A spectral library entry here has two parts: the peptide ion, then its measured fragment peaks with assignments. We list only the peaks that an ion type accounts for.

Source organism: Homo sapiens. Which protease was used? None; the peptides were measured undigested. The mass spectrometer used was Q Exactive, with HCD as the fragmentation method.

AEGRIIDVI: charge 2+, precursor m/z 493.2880
72.082	72	immonium V
84.046	3	immonium E-H2O
86.097	99	immonium L/I
102.055	6	immonium E
132.102	64	y1
173.092	12	a2
187.071	2	internal EG
187.108	9	internal DV-CO
201.087	9	b2
215.103	7	internal DV
229.118	2	internal ID
231.170	10	y2
378.206	9	b7^2
414.209	2	b4
499.300	2	a5
527.295	4	b5
640.379	11	b6
755.404	100	b7
785.485	10	y7
854.471	43	b8
Estimated confidence: confident, 99%

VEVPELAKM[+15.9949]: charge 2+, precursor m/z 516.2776
72.083	49	immonium V
86.098	57	immonium L/I
166.053	5	y1
201.123	32	a2
215.139	4	internal EL-CO
227.102	5	internal PE
229.118	100	b2
243.136	4	internal EL
294.148	9	y2
328.186	8	b3
340.187	5	internal PEL
352.686	28	y6^2
365.185	6	y3
402.219	5	y7^2
411.224	7	internal PELA
478.271	6	y4
539.320	9	internal PELAK
607.311	4	y5
640.366	10	y6-CH4SO
704.362	52	y6
803.431	12	y7
Estimated confidence: confident, 99%

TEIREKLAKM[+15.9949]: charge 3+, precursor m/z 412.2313
86.097	98	immonium L/I
102.055	15	immonium E
166.053	30	y1
200.140	13	internal AK
203.103	61	a2
213.088	7	b2-H2O
231.098	33	b2
239.639	5	y4^2
294.148	10	y2
365.184	19	y3
390.900	28	precursor-CH4SO^3
406.228	27	precursor-H2O^3
414.248	8	internal REK
435.757	10	b7^2
446.257	8	y7^2
470.801	35	y8-CH4SO^2
478.270	17	y4
493.798	7	y8-H2O^2
494.289	8	y8-NH3^2
502.800	100	y8^2
526.319	8	b9-H2O^2
527.328	16	internal IREK
535.323	26	b9^2
558.312	9	y9-H2O^2
567.321	42	y9^2
757.421	9	b6
Estimated confidence: confident, 99%